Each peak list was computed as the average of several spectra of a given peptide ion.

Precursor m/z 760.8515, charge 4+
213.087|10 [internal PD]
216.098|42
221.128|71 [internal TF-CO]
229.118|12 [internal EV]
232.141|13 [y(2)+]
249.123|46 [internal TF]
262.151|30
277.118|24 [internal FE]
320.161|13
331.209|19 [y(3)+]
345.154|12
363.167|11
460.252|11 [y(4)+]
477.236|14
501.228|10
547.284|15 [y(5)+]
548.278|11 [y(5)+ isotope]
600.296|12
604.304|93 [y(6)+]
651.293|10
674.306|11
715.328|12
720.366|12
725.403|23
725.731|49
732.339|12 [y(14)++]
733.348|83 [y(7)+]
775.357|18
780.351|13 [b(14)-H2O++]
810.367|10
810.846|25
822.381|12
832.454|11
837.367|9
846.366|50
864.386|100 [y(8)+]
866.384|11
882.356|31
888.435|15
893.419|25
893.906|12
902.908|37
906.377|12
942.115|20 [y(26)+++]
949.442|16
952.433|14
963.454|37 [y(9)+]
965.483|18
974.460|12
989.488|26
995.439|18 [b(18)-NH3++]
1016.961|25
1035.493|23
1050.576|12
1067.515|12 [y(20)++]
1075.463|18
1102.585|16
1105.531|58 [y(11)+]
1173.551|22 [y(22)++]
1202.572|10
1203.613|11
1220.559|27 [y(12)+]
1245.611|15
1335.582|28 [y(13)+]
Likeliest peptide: N[Deamidated]TFETTPDHVLSAYKDN[Deamidated]AAVMEGSEVGR
Match confidence: 99%
PTMs: deamidation on N1 and deamidation on N17; Molecular formula: C129H198N34O49S; Calculated monoisotopic mass: 3039.3768 Da; Species: Escherichia coli; Order taken from the database: N1-T2, F3-T6, P7-D8, H9-Y14, G27-R28

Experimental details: Biological source: Escherichia coli. Precursors were fragmented using HCD.